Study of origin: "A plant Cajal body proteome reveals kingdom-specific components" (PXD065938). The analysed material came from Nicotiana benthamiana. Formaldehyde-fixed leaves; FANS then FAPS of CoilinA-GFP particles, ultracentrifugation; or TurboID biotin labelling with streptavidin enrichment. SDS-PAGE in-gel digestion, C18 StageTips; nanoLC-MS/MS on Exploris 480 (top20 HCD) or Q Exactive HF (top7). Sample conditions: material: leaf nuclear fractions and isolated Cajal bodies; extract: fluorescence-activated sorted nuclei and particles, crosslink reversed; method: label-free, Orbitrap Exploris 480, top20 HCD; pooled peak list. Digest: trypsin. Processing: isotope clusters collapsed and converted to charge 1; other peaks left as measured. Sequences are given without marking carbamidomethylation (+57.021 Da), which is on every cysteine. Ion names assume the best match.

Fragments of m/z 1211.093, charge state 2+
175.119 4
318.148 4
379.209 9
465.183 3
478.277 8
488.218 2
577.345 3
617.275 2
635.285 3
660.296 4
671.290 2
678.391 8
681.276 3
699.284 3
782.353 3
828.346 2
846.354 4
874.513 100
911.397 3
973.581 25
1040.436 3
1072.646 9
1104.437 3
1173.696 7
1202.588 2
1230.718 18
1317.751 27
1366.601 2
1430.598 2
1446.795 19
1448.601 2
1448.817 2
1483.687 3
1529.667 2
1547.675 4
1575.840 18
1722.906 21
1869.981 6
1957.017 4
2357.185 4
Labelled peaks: 175.12: y1, 318.15: b3, 379.21: y3, 465.18: b4, 478.28: y4, 488.22: b5-CH4SO, 577.35: y5, 635.29: b6-CH4SO, 671.29: a6, 678.39: y6, 681.28: b6-H2O, 699.28: b6, 782.35: b7-CH4SO, 828.35: b7-H2O, 846.35: b7, 874.51: y8, 911.40: b8-CH4SO, 973.58: y9, 1040.44: b9-CH4SO, 1072.65: y10, 1104.44: b9, 1173.70: y11, 1202.59: precursor-NH3 2+, 1230.72: y12, 1317.75: y13, 1430.60: b13-H2O, 1446.80: y14, 1448.60: b13, 1529.67: b14-H2O, 1547.68: b14, 1575.84: y15, 1722.91: y16, 1869.98: y17, 1957.02: y18
Match: LGM[Oxidation]M[Oxidation]SFFEESGTVVPVTVVGFR
Confidence in the match: 99%
Modified residues: oxidation on M3 and oxidation on M4
Formula: C109H169N25O33S2
Matched intensity: 95%
Neutral mass: 2420.171 Da